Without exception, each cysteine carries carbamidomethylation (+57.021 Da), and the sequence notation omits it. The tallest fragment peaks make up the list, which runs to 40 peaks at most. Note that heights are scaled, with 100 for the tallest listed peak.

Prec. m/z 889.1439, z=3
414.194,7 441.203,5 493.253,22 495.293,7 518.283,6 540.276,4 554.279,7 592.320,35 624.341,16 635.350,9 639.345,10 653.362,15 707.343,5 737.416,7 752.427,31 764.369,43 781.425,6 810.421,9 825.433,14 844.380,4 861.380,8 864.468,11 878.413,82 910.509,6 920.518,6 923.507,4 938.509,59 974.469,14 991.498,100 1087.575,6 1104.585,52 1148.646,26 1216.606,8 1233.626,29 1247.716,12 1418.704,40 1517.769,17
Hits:
1. IGPSAQVVWPIVGQEILNGDVGGGFR, probability 99%
Mods: none | Calculated monoisotopic mass: 2664.4024 Da | Bond coverage: 13 of 25 | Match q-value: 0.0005 | Measured neutral mass: 2664.410 Da
Annotation: 493.253 = y5 | 592.320 = y6 +V | 707.343 = y7 +D | 764.369 = y8 +G | 878.413 = y9 +N | 991.498 = y10 +L | 1104.585 = y11 +I | 1233.626 = y12 +E | 1418.704 = y14 +GQ | 1517.769 = y15 +V | 653.362 = b7 | 752.427 = b8 +V | 938.509 = b9 +W | 1148.646 = b11 +PI | 1247.716 = b12 +V | 861.380 = y9-NH3 | 974.469 = y10-NH3 | 1216.606 = y12-NH3 | 635.350 = b7-H2O | 910.509 = a9 | 495.293 = PIVGQ internal

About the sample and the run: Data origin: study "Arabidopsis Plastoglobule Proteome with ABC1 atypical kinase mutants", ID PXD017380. This sample is of Arabidopsis thaliana origin. The sample: strain: Col-0; time: 2.5 weeks growth; medium: soil, 16 hour photoperiod. The peptides come from proteins digested with trypsin. Measured on Q Exactive.